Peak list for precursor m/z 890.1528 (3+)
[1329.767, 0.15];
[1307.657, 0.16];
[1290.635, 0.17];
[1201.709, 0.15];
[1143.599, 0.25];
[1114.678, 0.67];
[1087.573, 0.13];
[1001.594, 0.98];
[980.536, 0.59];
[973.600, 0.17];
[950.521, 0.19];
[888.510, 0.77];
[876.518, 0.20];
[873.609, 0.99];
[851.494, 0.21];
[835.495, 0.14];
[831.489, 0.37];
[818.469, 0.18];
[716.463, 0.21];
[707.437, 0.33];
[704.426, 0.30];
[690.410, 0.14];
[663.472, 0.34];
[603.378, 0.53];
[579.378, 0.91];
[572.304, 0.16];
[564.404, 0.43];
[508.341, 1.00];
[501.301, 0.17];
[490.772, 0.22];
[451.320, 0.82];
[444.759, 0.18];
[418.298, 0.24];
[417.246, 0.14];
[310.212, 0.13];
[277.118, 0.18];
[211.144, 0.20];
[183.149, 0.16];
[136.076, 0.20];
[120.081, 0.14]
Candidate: (+304.21)-IGQIDGLISQLEM(+15.99)DQQAGK(+304.21) (firm, 99%)
Mods: a TMTpro tag on the N-terminus, oxidation on M13 and a TMTpro tag on K19
Molecular formula: C102[13C]14H196N26[15N]4O38S
Mass error: -1.2 ppm
Explained intensity: 58%
Bonds covered: 15 of 18
From protein: Mitochondrial proton/calcium exchanger protein (LETM1, O95202)
Protein positions: 616-634
Cleavage: one end was not made by the enzyme
Residues whose order the peaks leave open: G2-Q3, L11-M13
Peaks accounted for: 451.32: y1 +K(+304.21), 508.34: y2 +G, 579.38: y3 +A, 707.44: y4 +Q, 835.50: y5 +Q, 950.52: y6 +D, 418.30: b1 +(+304.21)-I, 603.38: b3 +GQ, 716.46: b4 +I, 831.49: b5 +D, 888.51: b6 +G, 1001.59: b7 +L, 1114.68: b8 +I, 1201.71: b9 +S, 1329.77: b10 +Q, 690.41: y4-NH3, 818.47: y5-NH3, 973.60: a7

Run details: Sample source (organism): Homo sapiens. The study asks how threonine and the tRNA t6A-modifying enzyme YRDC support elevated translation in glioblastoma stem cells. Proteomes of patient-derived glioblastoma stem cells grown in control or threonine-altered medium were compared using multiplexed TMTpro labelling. The sample: strain: GSC456; material: glioblastoma stem cells; health: glioblastoma; fraction: 04. Digestion enzyme: trypsin. The fragmentation method was HCD, and the measurements were made on Orbitrap Fusion Lumos.